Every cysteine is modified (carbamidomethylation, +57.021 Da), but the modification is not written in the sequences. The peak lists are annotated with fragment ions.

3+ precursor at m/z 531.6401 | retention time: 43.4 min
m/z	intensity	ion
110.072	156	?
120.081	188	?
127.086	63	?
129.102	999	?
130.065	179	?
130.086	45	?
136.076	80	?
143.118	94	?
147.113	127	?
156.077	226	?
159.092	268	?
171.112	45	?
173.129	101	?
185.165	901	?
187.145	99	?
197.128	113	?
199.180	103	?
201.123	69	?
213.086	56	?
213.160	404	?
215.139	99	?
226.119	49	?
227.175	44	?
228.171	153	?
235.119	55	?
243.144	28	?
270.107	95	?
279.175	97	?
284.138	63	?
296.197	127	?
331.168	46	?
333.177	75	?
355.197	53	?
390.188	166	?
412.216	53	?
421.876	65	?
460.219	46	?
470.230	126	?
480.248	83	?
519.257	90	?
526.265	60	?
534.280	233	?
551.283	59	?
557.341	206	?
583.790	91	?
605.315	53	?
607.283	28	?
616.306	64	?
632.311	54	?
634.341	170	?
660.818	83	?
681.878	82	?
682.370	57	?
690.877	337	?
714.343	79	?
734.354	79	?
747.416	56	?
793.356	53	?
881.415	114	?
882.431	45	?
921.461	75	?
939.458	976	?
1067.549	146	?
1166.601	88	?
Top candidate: no reliable match
Precursor neutral mass: 1591.898 Da

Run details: Sample conditions: organism: Frankia alni; strain: ACN14a. Peptides were generated by digestion with trypsin. MS instrument: Q Exactive HF.